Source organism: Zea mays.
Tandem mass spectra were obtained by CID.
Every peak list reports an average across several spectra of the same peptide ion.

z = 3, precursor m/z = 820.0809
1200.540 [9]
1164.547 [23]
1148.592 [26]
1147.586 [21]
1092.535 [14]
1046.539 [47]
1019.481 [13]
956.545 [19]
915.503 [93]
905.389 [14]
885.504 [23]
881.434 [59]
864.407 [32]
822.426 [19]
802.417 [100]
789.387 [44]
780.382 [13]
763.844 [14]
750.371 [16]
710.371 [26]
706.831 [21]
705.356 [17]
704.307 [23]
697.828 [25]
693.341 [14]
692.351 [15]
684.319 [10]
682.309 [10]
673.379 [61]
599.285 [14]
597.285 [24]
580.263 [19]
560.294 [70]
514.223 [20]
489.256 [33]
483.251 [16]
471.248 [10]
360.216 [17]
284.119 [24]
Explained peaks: y3 +NVK = 360.216, y4 +E = 489.256, y5 +A = 560.294, y6 +L = 673.379, y7 +E = 802.417, y8 +L = 915.503, y9 +M = 1046.539, y10 +T = 1147.586, y14(2+) = 789.387, b5 = 483.251, b6 +N = 597.285, b7 +L = 710.371, b9 +GN = 881.434, b12 +PGE = 1164.547, y4-18 = 471.248, y14-18(2+) = 780.382, b6-17 = 580.263, b7-17 = 693.341, b8-17 = 750.371, b9-17 = 864.407, PGE internal = 284.119, y10 iso1 = 1148.592
Suggested sequence: NTGPINLGNPGEFTMLELAENVK
Probability: 0.99
Mods: none; Calculated mass: 2457.2210 Da; Bond coverage: 13 of 22; Order taken from the database: N1-I5, G8-N9, P10-E12, N21-K23